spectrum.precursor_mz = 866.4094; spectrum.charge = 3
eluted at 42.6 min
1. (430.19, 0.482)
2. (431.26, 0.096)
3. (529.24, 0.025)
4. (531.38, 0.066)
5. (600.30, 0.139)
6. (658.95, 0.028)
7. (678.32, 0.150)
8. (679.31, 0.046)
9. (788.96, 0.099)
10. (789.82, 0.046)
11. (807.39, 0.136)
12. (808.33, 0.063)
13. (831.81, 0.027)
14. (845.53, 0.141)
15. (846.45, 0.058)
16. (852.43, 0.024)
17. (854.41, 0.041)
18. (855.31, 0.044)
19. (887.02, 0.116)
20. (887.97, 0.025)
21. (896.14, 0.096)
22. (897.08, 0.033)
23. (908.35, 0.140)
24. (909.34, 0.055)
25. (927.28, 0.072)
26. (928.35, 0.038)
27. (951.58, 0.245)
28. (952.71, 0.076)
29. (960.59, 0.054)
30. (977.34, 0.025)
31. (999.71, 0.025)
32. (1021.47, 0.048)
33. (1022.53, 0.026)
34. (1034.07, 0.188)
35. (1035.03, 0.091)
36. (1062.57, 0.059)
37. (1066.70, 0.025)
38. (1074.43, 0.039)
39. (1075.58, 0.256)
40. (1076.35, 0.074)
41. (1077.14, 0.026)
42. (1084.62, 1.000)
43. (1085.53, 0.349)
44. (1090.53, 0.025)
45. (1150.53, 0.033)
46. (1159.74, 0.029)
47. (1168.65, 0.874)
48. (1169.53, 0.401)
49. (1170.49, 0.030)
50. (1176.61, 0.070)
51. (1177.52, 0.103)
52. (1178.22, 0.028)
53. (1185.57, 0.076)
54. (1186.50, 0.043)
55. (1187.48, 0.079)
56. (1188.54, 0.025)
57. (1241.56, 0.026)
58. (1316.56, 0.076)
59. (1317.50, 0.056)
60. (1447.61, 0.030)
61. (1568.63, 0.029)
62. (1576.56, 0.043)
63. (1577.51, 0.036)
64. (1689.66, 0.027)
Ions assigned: y3 = 430.19, y3 isotope = 431.26, b5 = 529.24, y4 = 531.38, b6 = 600.30, b12(2+) = 658.95, y5 = 678.32, b14(2+) = 788.96, y6 = 807.39, y6 isotope = 808.33, b15(2+) = 845.53, b16-H2O(2+) = 887.02, b16(2+) = 896.14, y7 = 908.35, b9 = 927.28, b9 isotope = 928.35, b17(2+) = 960.59, y8 = 1021.47, y8 isotope = 1022.53, b18(2+) = 1034.07, b10 = 1074.43, b19-H2O(2+) = 1075.58, b19(2+) = 1084.62, y9 = 1150.53, b20-H2O(2+) = 1168.65, b20(2+) = 1177.52, y20(2+) = 1185.57, b11 = 1187.48, b11 isotope = 1188.54, b12 = 1316.56, b12 isotope = 1317.50, b13 = 1447.61, b14 = 1576.56, b14 isotope = 1577.51, b15 = 1689.66
Assignment: VQGEDAPTEFLEMELTEFTWPK
Est. probability: 0.99
Molecular formula: C118H173N25O39S
Theoretical neutral mass: 2596.2043 Da
Error: +0.8 ppm
Explained intensity: 71%
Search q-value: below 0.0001
From protein: Uncharacterized protein (B2M23_15005, A0AAC9W454)
Position in protein: 13-34
Observed mass: 2596.206 Da

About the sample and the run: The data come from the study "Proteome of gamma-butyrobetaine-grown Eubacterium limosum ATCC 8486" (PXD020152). organism=Eubacterium limosum. Experimental condition: strain: ATCC 8486; genome: CP019962.1; material: cells; treatment: gamma-butyrobetaine as growth substrate; dose: 50 mM; medium: defined anaerobic low salt medium. Digested with trypsin. For these measurements the instrument was Orbitrap Fusion. Expect fragment mass errors of up to 0.5 m/z.